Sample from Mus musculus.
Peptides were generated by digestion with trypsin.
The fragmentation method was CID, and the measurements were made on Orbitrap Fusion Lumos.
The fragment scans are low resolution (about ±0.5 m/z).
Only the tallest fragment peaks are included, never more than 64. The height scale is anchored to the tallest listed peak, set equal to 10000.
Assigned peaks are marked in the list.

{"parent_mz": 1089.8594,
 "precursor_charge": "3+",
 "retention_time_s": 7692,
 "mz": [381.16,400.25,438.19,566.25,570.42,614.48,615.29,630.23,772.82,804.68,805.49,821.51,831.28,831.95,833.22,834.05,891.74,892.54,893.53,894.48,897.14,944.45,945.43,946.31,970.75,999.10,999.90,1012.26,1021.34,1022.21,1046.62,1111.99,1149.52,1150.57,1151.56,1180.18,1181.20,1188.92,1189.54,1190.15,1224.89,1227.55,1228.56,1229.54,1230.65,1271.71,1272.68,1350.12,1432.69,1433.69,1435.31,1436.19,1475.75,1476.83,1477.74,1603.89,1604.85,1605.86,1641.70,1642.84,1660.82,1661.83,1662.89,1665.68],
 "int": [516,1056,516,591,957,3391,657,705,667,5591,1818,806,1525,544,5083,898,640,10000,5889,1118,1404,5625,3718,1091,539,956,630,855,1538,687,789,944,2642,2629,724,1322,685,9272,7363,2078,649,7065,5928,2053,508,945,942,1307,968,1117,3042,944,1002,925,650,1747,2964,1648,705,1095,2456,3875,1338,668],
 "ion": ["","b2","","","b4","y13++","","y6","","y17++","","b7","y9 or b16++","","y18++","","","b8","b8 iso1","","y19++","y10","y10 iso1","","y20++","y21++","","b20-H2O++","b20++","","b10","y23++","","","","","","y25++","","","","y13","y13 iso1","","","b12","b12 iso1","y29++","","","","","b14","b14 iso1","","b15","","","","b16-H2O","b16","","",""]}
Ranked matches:
1. (tmt)-GLP(ox)GPPGAPGPQGFQGPPGEPGEP(ox)GGSGPM(ox)GPR [unlikely]
2. (tmt)-GLP(ox)GPPGAPGPQGFQGPPGEPGEP(ox)GGSGP(ox)MGPR [unlikely]
3. (tmt)-GLP(ox)GPPGAPGPQGFQGPPGEPGEP(ox)GGSGPMGP(ox)R [unlikely]